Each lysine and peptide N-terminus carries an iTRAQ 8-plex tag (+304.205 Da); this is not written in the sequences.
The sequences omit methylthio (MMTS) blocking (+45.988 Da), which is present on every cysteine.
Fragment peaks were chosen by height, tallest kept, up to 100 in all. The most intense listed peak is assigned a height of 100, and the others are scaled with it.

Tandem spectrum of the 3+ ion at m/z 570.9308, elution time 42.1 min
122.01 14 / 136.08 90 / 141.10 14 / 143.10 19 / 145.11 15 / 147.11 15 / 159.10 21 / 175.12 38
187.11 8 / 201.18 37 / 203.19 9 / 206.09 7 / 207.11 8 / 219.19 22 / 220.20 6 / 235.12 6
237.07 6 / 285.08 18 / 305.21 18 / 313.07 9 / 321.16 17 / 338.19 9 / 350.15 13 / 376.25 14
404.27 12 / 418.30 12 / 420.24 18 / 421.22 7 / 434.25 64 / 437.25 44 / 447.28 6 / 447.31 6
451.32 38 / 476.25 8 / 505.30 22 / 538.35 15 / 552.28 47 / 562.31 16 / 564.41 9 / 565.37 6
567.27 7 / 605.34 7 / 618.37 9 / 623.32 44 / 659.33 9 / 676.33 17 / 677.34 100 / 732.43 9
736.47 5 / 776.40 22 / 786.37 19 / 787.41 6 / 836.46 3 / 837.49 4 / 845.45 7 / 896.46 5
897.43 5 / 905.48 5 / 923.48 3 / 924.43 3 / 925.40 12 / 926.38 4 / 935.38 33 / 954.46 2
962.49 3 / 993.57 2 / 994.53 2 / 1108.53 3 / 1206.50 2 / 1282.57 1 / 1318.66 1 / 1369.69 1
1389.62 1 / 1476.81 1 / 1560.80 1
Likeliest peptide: EAGDVCYADVYR
Reliability: firm, 99%
Modifications: only the fixed ones | Molecular formula: C66[13C]7H111N18[15N]O24S2 | Theoretical neutral mass: 1709.7696 Da | Precursor error: +0.6 ppm | Cleavages seen: 11 of 11 | Source protein: Serine/arginine-rich splicing factor 1 (SRSF1, Q07955) | Species: Homo sapiens | Precursor neutral mass: 1709.771 Da | Order taken from the database: none
Ion assignments: 136.08: immonium Y, 175.12: y1, 305.21: whole tag, 321.16: y2-NH3, 338.19: y2, 434.25: b1, 437.25: y3, 505.30: b2, 552.28: y4, 562.31: b3, 623.32: y5, 659.33: b4-H2O, 677.34: b4, 776.40: b5, 786.37: y6, 925.40: b6, 935.38: y7, 1206.50: y10

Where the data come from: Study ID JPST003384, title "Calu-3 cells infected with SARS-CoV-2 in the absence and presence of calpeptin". Sample organism: Homo sapiens. The sample: strain: Calu-3; material: cells. Cleavage enzyme: trypsin. The measurements were made on TripleTOF 5600.